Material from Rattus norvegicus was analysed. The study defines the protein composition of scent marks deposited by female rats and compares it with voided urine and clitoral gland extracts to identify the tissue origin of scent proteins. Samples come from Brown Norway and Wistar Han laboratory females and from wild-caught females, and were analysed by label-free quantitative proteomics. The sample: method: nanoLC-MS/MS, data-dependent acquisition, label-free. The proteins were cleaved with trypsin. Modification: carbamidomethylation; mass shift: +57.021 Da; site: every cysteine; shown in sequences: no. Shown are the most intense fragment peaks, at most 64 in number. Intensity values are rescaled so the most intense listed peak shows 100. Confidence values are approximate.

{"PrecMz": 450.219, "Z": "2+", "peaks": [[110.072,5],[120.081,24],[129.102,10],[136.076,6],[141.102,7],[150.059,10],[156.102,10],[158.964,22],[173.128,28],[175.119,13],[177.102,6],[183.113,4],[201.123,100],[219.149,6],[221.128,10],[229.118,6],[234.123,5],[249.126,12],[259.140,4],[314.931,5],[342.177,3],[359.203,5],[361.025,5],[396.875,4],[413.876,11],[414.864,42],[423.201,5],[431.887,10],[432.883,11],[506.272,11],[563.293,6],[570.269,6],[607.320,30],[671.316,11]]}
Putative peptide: DITFM[+15.9949]TR, favoured
Annotation: {"120.081": "immonium F", "175.119": "y1", "201.123": "a2", "229.118": "b2", "259.140": "y2-NH3", "359.203": "y3-CH4SO", "423.201": "y3", "506.272": "y4-CH4SO", "570.269": "y4", "607.320": "y5-CH4SO", "671.316": "y5"}